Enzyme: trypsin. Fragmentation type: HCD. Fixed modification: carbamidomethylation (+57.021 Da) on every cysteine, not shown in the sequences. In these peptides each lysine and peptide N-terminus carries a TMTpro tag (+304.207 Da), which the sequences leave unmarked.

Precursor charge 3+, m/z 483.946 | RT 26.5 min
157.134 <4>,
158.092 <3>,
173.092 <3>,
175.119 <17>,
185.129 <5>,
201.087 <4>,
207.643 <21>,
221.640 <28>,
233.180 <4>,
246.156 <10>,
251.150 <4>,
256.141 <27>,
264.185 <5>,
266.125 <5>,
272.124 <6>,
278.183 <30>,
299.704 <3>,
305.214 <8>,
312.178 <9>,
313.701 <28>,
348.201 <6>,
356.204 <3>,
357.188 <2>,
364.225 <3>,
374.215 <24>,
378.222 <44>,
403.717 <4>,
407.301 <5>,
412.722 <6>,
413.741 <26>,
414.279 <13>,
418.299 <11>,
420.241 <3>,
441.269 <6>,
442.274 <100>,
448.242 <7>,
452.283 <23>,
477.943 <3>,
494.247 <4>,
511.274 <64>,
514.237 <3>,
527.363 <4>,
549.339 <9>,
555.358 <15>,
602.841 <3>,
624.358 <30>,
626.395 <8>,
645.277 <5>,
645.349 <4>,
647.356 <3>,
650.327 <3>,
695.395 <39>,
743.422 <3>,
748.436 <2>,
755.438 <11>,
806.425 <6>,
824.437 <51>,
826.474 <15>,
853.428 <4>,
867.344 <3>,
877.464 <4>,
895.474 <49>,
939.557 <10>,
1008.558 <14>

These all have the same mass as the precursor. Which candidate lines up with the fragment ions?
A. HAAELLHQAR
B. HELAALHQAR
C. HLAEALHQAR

Answer: C, HLAEALHQAR. Matched b and y ions: 13 for A, 17 for B and 25 for C.

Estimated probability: 99%
Labelled peaks:
b1: 442.27
y4: 511.27
y7: 824.44
y8: 895.47
b4++: 378.22
y6: 695.40
b2++: 278.18
y5: 624.36
b3++: 313.70
b1++: 221.64
y4++: 256.14
b5++: 413.74
y3: 374.22
y1: 175.12
b2: 555.36
b5: 826.47
y9: 1008.56
a1: 414.28
b4: 755.44
b6: 939.56
y2: 246.16
intact tag: 305.21
b3: 626.40
y8++: 448.24
y7-H2O: 806.43
y6++: 348.20
y7++: 412.72
int(AEA): 272.12
int(LA): 185.13
int(HQ): 266.13
int(AE): 201.09
int(LA-CO): 157.13
int(LH): 251.15
a2: 527.36
y7-H2O++: 403.72
y4-NH3: 494.25
y8-H2O: 877.46
prec-H2O+++: 477.94
y1-NH3: 158.09
b8++: 602.84
y3-H2O: 356.20
int(AE-CO): 173.09
y3-NH3: 357.19